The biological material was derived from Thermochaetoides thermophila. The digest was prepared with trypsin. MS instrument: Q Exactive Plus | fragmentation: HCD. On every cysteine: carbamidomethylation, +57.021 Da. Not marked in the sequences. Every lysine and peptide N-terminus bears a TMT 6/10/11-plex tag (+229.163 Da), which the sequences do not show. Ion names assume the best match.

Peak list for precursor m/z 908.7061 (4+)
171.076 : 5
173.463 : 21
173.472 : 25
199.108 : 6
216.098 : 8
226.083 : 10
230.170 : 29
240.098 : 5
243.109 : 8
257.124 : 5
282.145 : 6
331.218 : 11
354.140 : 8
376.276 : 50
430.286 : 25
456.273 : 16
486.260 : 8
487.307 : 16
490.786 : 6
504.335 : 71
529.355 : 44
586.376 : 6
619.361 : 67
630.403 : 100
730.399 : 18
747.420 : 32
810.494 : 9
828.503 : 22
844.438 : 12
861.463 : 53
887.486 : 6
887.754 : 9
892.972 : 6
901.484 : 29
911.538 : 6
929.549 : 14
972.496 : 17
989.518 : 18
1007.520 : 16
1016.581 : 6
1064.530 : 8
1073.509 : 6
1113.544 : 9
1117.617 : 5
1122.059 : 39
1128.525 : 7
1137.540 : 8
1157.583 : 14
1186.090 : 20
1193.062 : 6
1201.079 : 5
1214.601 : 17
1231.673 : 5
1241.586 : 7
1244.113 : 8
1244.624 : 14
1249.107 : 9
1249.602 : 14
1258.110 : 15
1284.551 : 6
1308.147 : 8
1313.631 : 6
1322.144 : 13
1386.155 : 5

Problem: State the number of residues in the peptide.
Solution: 30 residues.

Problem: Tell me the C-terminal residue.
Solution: K, lysine.

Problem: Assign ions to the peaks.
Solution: y1 376.276, y2 504.335, y3 619.361, y4 747.420, y5 861.463, y6 989.518, y20²⁺ 1201.079, b1 331.218, b2 430.286, b3 529.355, b4 630.403, b6 828.503, b7 929.549, b8 1016.581, b10 1231.673, b15²⁺ 901.484, b17²⁺ 1007.520, b19²⁺ 1122.059, b20²⁺ 1157.583, b21²⁺ 1186.090, b22²⁺ 1214.601, b23²⁺ 1258.110, b24²⁺ 1322.144, y2-NH3 487.307, y4-NH3 730.399, y5-NH3 844.438, y6-NH3 972.496, y6-H2O²⁺ 486.260, y19-NH3²⁺ 1128.525, b6-H2O 810.494, b7-H2O 911.538, b15-NH3²⁺ 892.972, b19-NH3²⁺ 1113.544, b23-H2O²⁺ 1249.107, b23-NH3²⁺ 1249.602, b24-NH3²⁺ 1313.631, internal TP 199.108, internal TN 216.098, internal NQ 243.109, internal QQ 257.124, cleaved tag 230.170

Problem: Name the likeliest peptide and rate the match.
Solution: TVVTPTTSTNQQGTRPDNDAGGSQQNQDQK
How sure: firm, 99%
Also possible: none

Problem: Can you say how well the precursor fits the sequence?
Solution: The calculated m/z comes out at 908.7042, for an error of +2.1 ppm.

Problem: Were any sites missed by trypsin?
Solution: Zero.

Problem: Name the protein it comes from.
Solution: C2H2-type domain-containing protein (CTHT_0023120, G0S4Q1, Chaetomium thermophilum), residues 208 to 237.

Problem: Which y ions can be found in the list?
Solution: y1, y2, y3, y4, y5, y6 and y20.